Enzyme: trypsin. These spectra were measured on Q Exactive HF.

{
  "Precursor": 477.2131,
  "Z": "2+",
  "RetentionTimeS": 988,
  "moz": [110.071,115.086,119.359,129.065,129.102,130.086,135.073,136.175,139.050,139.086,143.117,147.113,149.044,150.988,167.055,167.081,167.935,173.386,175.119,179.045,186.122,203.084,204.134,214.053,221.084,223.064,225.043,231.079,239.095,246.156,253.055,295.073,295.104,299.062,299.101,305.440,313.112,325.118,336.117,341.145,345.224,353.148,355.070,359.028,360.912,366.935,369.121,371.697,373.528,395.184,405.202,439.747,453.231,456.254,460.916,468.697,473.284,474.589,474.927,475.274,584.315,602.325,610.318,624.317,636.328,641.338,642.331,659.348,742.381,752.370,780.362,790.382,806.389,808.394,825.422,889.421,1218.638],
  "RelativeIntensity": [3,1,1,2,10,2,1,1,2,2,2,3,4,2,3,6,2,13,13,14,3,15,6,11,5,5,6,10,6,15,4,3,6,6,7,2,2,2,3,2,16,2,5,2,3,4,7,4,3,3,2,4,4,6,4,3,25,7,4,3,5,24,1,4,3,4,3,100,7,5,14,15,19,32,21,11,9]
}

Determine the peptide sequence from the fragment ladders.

Neutral precursor mass: 952.412 Da, from m/z 477.2131 at charge 2+.

For the y series, read from the C-terminus and start from water plus a proton (19.018):
y1 175.119: +156.101 = R
y2 246.156: +71.037 = A
y3 345.224: +99.068 = V
y4 473.284: +128.060 = Q
y5 602.325: +129.041 = E
y6 659.348: +57.023 = G
y7 806.389: +147.041 = M(+15.99)
Last y ion to MH+: 147.03 = M(+15.99)

M[Oxidation]M[Oxidation]GEQVAR matches; calculated mass 952.411 Da.

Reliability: firm
Ions assigned: 175.12 = y_1+, 231.08 = b_2-CH4SO+, 246.16 = y_2+, 345.22 = y_3+, 395.18 = y_7-NH3++, 456.25 = y_4-NH3+, 468.70 = prec-NH3++, 473.28 = y_4+, 584.32 = y_5-H2O+, 602.33 = y_5+, 641.34 = y_6-H2O+, 659.35 = y_6+, 742.38 = y_7-CH4SO+, 806.39 = y_7+